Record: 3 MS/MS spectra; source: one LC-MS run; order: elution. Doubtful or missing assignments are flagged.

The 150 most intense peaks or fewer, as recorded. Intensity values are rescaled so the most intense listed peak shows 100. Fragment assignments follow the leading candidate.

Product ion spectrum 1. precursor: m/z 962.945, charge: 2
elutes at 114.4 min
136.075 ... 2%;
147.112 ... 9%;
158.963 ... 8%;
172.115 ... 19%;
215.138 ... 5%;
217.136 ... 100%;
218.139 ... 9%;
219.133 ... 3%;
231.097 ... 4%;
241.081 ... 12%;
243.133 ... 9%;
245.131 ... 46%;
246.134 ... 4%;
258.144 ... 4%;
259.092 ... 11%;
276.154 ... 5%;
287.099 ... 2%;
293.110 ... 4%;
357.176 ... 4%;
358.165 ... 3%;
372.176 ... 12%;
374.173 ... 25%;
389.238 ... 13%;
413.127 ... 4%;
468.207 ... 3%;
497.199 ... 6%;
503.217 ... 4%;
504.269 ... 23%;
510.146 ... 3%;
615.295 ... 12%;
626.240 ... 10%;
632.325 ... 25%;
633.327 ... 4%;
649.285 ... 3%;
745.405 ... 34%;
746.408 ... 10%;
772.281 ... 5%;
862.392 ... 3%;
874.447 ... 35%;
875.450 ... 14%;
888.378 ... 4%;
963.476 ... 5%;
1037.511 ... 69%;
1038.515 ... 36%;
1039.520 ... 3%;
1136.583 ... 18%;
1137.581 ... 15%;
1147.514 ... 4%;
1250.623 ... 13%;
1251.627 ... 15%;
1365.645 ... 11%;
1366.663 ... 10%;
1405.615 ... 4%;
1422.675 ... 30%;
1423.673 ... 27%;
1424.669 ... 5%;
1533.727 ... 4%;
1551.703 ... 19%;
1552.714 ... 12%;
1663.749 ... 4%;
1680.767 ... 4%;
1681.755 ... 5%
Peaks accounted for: 217.136 is a2, 1037.511 is y8, 245.131 is b2, 1038.515 is y8 M+1, 874.447 is y7, 745.405 is y6, 1422.675 is y12, 1423.673 is y12 M+1, 374.173 is b3, 632.325 is y5, 504.269 is y4, 1551.703 is y13, 1136.583 is y9, 1137.581 is y9 M+1, 1251.627 is y10 M+1, 875.450 is y7 M+1, 1250.623 is y10, 389.238 is y3, 241.081 is int EE-H2O, 1552.714 is y13 M+1, 372.176 is int LEE, 615.295 is y5-NH3, 1365.645 is y11, 259.092 is int EE, 746.408 is y6 M+1, 243.133 is int LE, 147.112 is y1, 218.139 is a2 M+1, 772.281 is b7-NH3, 1424.669 is y12 M+2, 215.138 is int LE-CO, 276.154 is y2, 357.176 is int IQD, 633.327 is y5 M+1, 1663.749 is y14-NH3, 231.097 is int EE-CO, 258.144 is y2-H2O, 888.378 is b8, 1680.767 is y14, 246.134 is b2 M+1, 293.110 is int YE, 503.217 is b4, 1039.520 is y8 M+2, 287.099 is int GN[+0.9840]N, 136.075 is immonium Y
Peptide call: MLEEGN[+0.9840]NVYEIQDLEK 0.95
Modifications: deamidation on N6
Explained intensity: 88%
Taxon: Saccharomyces cerevisiae

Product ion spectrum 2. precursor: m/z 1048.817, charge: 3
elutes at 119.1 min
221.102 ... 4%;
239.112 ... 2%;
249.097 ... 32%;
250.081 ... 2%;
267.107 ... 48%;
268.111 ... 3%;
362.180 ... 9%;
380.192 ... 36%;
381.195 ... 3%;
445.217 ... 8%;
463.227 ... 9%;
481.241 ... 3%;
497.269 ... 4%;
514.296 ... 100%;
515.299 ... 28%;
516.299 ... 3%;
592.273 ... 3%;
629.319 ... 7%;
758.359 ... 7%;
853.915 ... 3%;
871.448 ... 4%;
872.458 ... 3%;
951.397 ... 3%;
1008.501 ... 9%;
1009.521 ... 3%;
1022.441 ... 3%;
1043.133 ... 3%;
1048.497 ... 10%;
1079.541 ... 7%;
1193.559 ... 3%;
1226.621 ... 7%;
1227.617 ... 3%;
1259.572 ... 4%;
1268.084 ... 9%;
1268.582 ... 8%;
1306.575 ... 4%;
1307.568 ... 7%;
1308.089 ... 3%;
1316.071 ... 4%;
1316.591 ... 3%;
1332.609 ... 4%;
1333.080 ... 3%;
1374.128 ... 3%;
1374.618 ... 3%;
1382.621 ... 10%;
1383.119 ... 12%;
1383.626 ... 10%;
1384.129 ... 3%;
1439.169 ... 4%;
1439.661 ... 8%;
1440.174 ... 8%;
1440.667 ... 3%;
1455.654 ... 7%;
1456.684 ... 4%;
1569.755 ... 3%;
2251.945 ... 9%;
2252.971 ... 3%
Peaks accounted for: 514.296 is y4, 267.107 is b2, 380.192 is b3, 249.097 is b2-H2O, 515.299 is y4 M+1, 1008.501 is y8, 362.180 is b3-H2O, 1268.084 is y22 2+, 463.227 is b4-H2O, 1268.582 is y22 2+ M+1, 1440.174 is y25 2+ M+1, 1439.661 is y25 2+, 1226.621 is y10, 758.359 is y6, 1079.541 is y9, 1307.568 is b12-NH3, 629.319 is y5, 1332.609 is y23 2+, 1456.684 is y12, 1306.575 is b12-H2O, 871.448 is y7, 1316.071 is b23 2+, 1259.572 is y22-NH3 2+, 497.269 is y4-NH3, 381.195 is b3 M+1, 872.458 is y7 M+1, 516.299 is y4 M+2, 592.273 is b5-H2O, 1022.441 is b10-H2O, 268.111 is b2 M+1, 1043.133 is precursor-NH3 3+, 1374.128 is y24-H2O 2+, 1227.617 is y10 M+1, 1374.618 is y24-H2O 2+ M+1, 1569.755 is y13, 853.915 is y14 2+, 951.397 is b9-H2O, 481.241 is b4, 1440.667 is y25 2+ M+2, 239.112 is a2
Peptide call: EHLTEGGNMAFHNHLN[+0.9840]DFAHIEDPLER 0.95
Modifications: deamidation on N16
Explained intensity: 81%
Taxon: Saccharomyces cerevisiae

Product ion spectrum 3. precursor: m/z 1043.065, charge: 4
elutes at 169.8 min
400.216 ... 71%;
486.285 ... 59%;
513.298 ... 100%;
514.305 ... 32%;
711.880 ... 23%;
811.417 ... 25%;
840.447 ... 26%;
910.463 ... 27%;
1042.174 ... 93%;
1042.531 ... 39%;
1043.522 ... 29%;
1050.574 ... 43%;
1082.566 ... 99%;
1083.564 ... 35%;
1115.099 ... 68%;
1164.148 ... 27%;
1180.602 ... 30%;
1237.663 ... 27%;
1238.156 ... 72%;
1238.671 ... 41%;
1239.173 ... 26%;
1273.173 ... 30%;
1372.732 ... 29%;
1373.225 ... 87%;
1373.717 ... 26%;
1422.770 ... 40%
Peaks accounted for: 513.298 is b5, 1082.566 is b10, 1373.225 is y24 2+, 1238.156 is y21 2+, 400.216 is int LSQA, 1115.099 is y19 2+, 1050.574 is y18 2+, 1422.770 is b13, 1083.564 is b10 M+1, 514.305 is b5 M+1, 840.447 is b8, 1373.717 is y24 2+ M+1
Peptide call: ILSQAPTELELQVAQAFVELEN[+0.9840]SSPELKAELRPLQFK at M+2 0.30 / ILSQAPTELELQVAQAFVELENSSPELKAELRPLQFK at M+3 0.20 / ILSQAPTELELQVAQAFVELENSSPELKAELRPLQ[+0.9840]FK at M+2 0.10
The extra dalton could be deamidation or an isotope peak.

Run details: The sample material stems from Saccharomyces cerevisiae. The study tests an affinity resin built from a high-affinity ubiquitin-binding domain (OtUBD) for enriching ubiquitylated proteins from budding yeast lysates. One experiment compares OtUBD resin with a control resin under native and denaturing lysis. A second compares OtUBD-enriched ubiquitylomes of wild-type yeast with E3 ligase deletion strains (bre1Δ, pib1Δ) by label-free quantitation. The proteins were cleaved with trypsin. Spectrometer: Q Exactive.